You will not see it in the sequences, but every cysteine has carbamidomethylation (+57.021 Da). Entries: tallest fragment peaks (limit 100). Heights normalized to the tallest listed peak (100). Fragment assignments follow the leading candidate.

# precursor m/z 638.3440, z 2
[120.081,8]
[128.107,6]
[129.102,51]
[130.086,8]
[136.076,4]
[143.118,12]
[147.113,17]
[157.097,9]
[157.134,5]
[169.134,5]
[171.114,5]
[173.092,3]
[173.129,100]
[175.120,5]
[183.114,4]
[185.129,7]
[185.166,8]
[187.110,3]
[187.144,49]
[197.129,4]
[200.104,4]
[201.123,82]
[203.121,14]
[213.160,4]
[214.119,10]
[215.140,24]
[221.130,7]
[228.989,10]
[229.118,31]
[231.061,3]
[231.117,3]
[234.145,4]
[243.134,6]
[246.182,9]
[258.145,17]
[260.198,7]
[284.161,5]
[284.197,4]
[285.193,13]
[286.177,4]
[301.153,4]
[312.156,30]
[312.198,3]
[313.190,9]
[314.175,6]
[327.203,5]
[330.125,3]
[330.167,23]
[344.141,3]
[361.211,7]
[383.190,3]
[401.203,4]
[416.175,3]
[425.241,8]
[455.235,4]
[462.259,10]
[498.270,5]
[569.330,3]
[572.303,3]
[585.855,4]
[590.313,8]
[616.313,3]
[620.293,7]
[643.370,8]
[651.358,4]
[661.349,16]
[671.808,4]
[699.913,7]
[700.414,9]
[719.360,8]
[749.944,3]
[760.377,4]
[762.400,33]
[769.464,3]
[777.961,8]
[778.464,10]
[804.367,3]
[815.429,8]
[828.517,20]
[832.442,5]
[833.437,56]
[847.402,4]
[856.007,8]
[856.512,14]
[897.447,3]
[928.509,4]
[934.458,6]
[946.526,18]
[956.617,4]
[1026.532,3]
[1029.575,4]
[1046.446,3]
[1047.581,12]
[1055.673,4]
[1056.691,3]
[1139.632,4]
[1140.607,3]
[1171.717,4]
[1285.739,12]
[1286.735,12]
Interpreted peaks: 147.113 -> y1 +K, 246.182 -> y2 +V, 361.211 -> y3 +D, 462.259 -> y4 +T, 590.313 -> y5 +Q, 661.349 -> y6 +A, 762.400 -> y7 +T, 833.437 -> y8 +A, 946.526 -> y9 +I, 1047.581 -> y10 +T, 229.118 -> b2 +DL, 330.167 -> b3 +T, 129.102 -> y1-H2O, 130.086 -> y1-NH3, 572.303 -> y5-H2O, 815.429 -> y8-H2O, 928.509 -> y9-H2O, 1029.575 -> y10-H2O, 312.156 -> b3-H2O, 425.241 -> b4-H2O, 201.123 -> a2, 286.177 -> internal TIA, 301.153 -> internal TAQ
Match: DLTIATAQTDVK, probable / DLTLATAQTDVK, unlikely
Leucine and isoleucine cannot be told apart here.
Modifications: none; Formula: C54H94N14O21; Theoretical neutral mass: 1274.6718 Da; Precursor mass error: +1.3 ppm; Cleavages seen: 10 of 11; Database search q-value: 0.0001; Measured neutral mass: 1274.673 Da; Order not fixed by the main ion series: D1-L2

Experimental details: Conditions of this sample: organism: Metallosphaera javensis; material: whole cells; treatment: none (host monoculture). Proteins were proteolysed with trypsin. Fragmentation: HCD; instrument: Orbitrap Exploris 480.